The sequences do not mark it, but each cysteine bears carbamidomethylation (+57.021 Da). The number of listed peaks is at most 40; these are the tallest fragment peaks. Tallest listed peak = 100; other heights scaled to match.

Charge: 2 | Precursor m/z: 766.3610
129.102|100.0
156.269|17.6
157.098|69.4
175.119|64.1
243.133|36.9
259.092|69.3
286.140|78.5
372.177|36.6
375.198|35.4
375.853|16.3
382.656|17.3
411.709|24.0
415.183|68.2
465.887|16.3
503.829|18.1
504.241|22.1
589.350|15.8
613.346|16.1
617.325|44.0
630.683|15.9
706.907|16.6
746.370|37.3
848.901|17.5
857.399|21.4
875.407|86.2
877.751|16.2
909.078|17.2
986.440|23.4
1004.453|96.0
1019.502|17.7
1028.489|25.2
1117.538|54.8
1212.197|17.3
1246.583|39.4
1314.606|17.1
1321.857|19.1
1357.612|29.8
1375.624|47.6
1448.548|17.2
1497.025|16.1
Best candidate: [+43.0058]-IEELEEELEAER (0.50); else [+43.0058]-IEELEEEIEAER (0.50)
These differ only by I and L, which have the same mass.
Peak assignments under the best match: 129.102 a1, 157.098 b1, 175.119 y1, 243.133 internal EL, 259.092 internal EE, 286.140 b2, 372.177 internal EEL, 375.198 y3, 415.183 b3, 504.241 y4, 617.325 y5, 746.370 y6, 857.399 y7-H2O, 875.407 y7, 986.440 y8-H2O, 1004.453 y8, 1028.489 b8, 1117.538 y9, 1246.583 y10, 1357.612 b11, 1375.624 y11

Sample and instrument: The analysed material came from Homo sapiens. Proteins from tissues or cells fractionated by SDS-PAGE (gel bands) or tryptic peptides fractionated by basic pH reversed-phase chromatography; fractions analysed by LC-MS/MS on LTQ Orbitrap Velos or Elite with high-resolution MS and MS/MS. Sample conditions: clinical group: histologically normal; time: adult; material: esophagus; extract: basic reversed-phase peptide fractionation; method: basic reversed-phase fractionation, LTQ Orbitrap Elite; fraction: 14. The digesting enzyme was trypsin. Fragmentation technique: HCD.